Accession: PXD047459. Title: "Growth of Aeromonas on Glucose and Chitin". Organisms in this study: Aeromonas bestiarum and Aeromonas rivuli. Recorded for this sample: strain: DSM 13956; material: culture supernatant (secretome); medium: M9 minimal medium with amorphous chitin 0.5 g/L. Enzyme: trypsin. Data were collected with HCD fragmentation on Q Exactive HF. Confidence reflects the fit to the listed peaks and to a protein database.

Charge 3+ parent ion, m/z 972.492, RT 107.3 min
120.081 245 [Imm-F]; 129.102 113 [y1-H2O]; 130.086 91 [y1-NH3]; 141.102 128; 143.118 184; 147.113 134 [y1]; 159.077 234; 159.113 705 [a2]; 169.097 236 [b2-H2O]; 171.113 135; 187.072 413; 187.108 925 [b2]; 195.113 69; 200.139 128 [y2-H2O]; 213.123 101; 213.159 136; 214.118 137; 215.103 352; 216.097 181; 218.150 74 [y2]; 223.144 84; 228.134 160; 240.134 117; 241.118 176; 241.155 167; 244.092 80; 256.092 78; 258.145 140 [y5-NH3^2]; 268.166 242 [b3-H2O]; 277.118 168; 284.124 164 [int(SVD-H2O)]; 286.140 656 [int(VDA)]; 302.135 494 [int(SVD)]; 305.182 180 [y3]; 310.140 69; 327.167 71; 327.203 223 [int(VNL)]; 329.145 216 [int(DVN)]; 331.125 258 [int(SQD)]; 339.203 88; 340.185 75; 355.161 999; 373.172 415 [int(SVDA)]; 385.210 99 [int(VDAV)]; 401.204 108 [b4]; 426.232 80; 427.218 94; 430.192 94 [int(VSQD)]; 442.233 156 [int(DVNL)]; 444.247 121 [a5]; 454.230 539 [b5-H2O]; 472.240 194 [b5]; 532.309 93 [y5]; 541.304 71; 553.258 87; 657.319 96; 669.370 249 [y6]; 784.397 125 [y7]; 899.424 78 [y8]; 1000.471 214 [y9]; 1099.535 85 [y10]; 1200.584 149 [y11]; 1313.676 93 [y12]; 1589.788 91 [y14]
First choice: VSVDAVSQDVNLVFELTVTDDHNLSAK
P(correct): 99%
Other contenders: none
Formula: C126H203N33O46; Matched intensity: 63%; Residues whose order the peaks leave open: V1-S2, V3-D4, V6-V13, F14-E15, N23-L24